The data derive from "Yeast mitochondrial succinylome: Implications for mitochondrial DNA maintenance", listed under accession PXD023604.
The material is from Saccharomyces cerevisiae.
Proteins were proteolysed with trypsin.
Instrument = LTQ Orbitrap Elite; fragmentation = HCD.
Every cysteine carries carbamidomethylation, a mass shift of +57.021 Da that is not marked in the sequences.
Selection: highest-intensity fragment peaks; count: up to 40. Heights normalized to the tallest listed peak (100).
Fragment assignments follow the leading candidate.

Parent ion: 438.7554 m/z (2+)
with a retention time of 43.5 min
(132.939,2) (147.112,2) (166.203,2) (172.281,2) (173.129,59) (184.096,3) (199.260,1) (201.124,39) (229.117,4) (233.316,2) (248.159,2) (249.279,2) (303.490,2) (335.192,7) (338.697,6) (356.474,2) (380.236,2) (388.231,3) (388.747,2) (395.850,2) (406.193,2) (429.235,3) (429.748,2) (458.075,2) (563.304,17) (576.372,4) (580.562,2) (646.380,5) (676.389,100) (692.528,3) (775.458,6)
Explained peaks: 147.112 is y(1), 173.129 is a(2), 201.124 is b(2), 248.159 is y(2), 335.192 is y(3), 338.697 is y(5)²⁺, 388.231 is y(6)²⁺, 429.235 is internal-LK[+100.0160]S, 429.748 is p-H2O²⁺, 563.304 is y(4), 676.389 is y(5), 775.458 is y(6)
Peptide call: TVLK[+100.0160]STK [99%]
PTMs: succinylation on K4
Elemental formula: C38H69N9O14
Intensity explained: 86%
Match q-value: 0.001
From protein: 2-methoxy-6-polyprenyl-1,4-benzoquinol methylase, mitochondrial (COQ5, P49017)
Taxon: Saccharomyces cerevisiae
Observed mass: 875.496 Da